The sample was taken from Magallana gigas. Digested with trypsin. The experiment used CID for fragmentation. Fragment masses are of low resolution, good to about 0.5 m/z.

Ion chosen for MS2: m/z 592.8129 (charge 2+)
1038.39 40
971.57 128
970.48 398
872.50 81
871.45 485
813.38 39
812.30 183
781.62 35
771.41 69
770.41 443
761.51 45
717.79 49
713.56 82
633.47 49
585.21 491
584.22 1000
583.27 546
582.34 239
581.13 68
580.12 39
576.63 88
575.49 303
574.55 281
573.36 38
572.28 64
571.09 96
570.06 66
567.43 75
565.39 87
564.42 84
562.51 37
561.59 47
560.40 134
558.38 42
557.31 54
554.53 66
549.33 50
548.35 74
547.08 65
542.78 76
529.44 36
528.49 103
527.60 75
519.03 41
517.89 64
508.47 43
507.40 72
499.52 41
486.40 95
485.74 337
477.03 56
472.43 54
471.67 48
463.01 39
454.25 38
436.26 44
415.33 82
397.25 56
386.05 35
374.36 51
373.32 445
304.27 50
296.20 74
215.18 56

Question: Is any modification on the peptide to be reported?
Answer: None to report.

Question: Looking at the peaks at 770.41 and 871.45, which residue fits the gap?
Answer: Spacing 101.04 -> threonine (T), residue mass 101.05.

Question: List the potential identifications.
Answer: LTVTGQPDPEK, probability 0.99

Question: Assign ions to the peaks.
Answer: y3 at 373.32, y6 at 713.56, y7 at 770.41, y8 at 871.45, y8++ at 436.26, y9 at 970.48, y9++ at 485.74, b2 at 215.18, b4 at 415.33, b5 at 472.43, b8 at 812.30, y5-H2O at 567.43, b3-H2O at 296.20, b4-H2O at 397.25, b5-H2O at 454.25, b6-H2O at 582.34, precursor-H2O++ at 584.22, y3 isotope at 374.36, y7 isotope at 771.41, b8 isotope at 813.38, y8 isotope at 872.50, y9 isotope at 971.57

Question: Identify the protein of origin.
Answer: Zonadhesin (CGI_10017538, K1QWY3), residues 1369 to 1379 (not unique: other genes encoding it, 1).

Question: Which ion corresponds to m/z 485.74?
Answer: That peak, m/z 485.74, is y9++: the last 9 residues (VTGQPDPEK), charge 2+.